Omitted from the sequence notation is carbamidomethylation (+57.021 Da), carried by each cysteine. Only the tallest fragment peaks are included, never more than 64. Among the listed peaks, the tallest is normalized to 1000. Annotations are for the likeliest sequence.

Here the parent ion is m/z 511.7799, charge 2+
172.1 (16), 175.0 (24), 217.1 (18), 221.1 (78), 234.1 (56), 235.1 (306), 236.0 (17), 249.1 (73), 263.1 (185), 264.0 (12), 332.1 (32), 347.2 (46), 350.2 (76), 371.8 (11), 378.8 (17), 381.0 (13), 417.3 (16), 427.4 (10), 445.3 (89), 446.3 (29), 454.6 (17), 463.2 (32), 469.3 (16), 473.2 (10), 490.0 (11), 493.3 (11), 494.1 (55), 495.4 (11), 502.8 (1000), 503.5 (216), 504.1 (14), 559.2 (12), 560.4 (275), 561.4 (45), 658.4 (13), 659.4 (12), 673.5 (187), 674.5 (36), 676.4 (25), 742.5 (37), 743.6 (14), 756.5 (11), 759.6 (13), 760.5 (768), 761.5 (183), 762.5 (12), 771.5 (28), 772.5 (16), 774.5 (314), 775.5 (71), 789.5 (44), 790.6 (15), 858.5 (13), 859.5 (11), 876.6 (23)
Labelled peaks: 234.1 y2 +SK, 347.2 y3 +I, 560.4 y5 +NV, 673.5 y6 +I, 760.5 y7 +S, 263.1 b2 +DF, 350.2 b3 +S, 463.2 b4 +I, 676.4 b6 +NV, 789.5 b7 +I, 876.6 b8 +S, 742.5 y7-H2O, 332.1 b3-H2O, 445.3 b4-H2O, 771.5 b7-H2O, 235.1 a2, 502.8 precursor-H2O++, 561.4 y5 isotope, 674.5 y6 isotope, 743.6 y7-H2O isotope, 761.5 y7 isotope, 790.6 b7 isotope
Ranked matches:
- DFSINVISK - 0.99
Theoretical neutral mass: 1021.5444 Da
Precursor mass error: +0.8 ppm
Intensity explained: 75%
Bond coverage: 6 of 8
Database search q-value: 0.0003
Protein match: Glucose-6-phosphate isomerase (pgi, A0A7W0BZ26)
Measured neutral mass: 1021.545 Da
Order not shown by the fragments: D1-F2, N5-V6

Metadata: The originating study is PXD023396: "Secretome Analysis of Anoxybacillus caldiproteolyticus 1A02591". The analysed material came from Thermaerobacillus caldiproteolyticus. Experimental condition: strain: 1A02591; material: culture supernatant (secretome); medium: casein medium (0.3% casein, 0.2% yeast extract, artificial seawater, pH 7.5); time: 12 h growth at 55°C; extract: TCA/acetone precipitated proteins, trypsin digest; genome: JAEILW000000000. Protease for the digest: trypsin. Setup: LTQ Orbitrap Elite, CID. Fragment m/z values are accurate only to about 0.5.